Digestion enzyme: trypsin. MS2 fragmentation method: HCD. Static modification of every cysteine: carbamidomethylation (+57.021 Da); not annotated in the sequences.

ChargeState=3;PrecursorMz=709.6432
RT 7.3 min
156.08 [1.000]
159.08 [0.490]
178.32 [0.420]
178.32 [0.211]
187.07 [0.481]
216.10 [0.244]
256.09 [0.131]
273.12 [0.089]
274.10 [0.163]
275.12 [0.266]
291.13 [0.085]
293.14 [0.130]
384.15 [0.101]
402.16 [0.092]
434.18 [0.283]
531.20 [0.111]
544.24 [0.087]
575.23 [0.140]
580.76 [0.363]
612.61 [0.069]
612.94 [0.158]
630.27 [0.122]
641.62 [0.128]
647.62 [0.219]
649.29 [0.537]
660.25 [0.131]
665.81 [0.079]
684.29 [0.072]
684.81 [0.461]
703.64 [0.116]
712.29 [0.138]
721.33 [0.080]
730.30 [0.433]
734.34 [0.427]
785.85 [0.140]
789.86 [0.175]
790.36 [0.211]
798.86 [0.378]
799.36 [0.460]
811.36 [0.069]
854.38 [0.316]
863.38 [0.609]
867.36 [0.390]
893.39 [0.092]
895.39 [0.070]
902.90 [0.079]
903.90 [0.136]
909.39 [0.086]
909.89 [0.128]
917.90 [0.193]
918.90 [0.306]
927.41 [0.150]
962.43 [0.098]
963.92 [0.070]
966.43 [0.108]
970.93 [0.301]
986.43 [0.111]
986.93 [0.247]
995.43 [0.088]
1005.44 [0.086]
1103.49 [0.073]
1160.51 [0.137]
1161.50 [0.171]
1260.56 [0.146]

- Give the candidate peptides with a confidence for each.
  DASQEEVAHGHVHGEGGHHH 0.99

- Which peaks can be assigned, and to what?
  y1 = 156.08, a2 = 159.08, b2 = 187.07, int(SQ) = 216.10, b3-H2O = 256.09, b3 = 274.10, y2-H2O = 275.12, y2 = 293.14, b4-H2O = 384.15, b4 = 402.16, y8^2 = 434.18, b5 = 531.20, y5 = 544.24, y11^2 = 580.76, y18^3 = 647.62, y12^2 = 649.29, b6 = 660.25, y13^2 = 684.81, precursor-H2O^3 = 703.64, y7-H2O = 712.29, y7 = 730.30, y14^2 = 734.34, y15-H2O^2 = 789.86, y15-H2O^2 iso1 = 790.36, y15^2 = 798.86, y15^2 iso1 = 799.36, y16-H2O^2 = 854.38, y16^2 = 863.38, y8 = 867.36, b18-NH3^2 = 909.39, b18-NH3^2 iso1 = 909.89, b18^2 = 917.90, y17-NH3^2 = 918.90, y17^2 = 927.41, y9 = 966.43, y18^2 = 970.93, b19^2 = 986.43, b19^2 iso1 = 986.93, y10 = 1103.49, y11 = 1160.51, b11 = 1161.50, b12 = 1260.56